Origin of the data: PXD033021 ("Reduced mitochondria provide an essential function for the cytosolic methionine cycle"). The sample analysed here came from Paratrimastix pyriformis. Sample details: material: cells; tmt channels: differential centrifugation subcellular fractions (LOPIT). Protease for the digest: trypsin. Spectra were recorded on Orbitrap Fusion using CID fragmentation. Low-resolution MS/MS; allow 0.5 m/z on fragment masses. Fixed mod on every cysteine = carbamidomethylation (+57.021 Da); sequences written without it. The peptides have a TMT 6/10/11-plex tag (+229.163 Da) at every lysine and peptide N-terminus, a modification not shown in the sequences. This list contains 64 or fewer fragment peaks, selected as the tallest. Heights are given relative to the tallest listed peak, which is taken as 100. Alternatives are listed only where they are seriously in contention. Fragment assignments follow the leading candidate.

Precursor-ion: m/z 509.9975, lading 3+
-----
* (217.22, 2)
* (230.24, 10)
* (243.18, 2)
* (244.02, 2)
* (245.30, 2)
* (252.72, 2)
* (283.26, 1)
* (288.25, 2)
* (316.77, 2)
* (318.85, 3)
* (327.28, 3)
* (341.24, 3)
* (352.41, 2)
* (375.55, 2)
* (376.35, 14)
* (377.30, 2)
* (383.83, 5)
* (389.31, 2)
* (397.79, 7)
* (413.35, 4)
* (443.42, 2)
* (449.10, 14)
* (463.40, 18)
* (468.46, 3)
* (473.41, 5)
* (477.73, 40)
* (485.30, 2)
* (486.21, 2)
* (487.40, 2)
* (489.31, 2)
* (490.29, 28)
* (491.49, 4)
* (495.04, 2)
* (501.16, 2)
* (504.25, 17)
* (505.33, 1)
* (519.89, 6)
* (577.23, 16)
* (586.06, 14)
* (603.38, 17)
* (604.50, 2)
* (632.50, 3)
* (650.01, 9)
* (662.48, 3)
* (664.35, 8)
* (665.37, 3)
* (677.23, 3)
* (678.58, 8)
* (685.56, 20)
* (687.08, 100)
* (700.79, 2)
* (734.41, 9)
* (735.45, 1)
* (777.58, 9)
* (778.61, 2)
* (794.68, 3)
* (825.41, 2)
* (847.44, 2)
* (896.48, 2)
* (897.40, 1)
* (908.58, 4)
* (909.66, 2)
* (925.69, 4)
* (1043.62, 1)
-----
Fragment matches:
341.24 → b4(2+)
376.35 → y1
377.30 → y1+i
397.79 → b5(2+)
463.40 → b6(2+)
485.30 → b2
490.29 → y2
504.25 → parent-18(3+)
519.89 → b7(2+)
577.23 → b8(2+)
603.38 → y3
604.50 → y3+i
734.41 → y4
735.45 → y4+i
847.44 → y5
908.58 → b6-17
909.66 → b6-17+i
925.69 → b6
1043.62 → y7
Best match: VRPVLMLNK (confident, 99%)
Mods: only the fixed ones
Precursor error: -1.9 ppm
Matched intensity: 33%
Bond coverage: 6 of 8
Observed mass: 1526.971 Da